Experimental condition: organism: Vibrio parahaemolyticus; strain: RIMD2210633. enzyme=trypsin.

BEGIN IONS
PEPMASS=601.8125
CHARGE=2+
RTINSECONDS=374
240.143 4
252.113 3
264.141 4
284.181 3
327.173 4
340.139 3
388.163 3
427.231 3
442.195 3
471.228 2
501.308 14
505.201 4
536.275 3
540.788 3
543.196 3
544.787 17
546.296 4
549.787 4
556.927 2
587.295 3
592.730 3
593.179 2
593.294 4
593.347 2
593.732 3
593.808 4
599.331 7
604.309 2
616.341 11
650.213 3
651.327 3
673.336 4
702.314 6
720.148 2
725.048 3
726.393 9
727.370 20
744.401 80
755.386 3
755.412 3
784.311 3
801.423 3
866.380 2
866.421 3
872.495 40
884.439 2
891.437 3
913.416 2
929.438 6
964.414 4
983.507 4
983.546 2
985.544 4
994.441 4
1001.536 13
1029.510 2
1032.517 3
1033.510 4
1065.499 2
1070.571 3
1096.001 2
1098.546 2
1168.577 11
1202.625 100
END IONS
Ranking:
* NSEKQDNLVR	very strong, 99%
PTMs: none; Error: +4.4 ppm; Measured neutral mass: 1201.610 Da; Residues whose order the peaks leave open: N7-L8, V9-R10
Matched peaks: 744.401 (y6), 872.495 (y7), 727.370 (y6-NH3), 544.787 (y9^2), 501.308 (y4), 1001.536 (y8), 616.341 (y5), 726.393 (y6-H2O), 702.314 (b6), 929.438 (b8), 593.294 (p-NH3^2), 442.195 (b4-NH3), 1070.571 (y9-H2O), 536.275 (y9-NH3^2)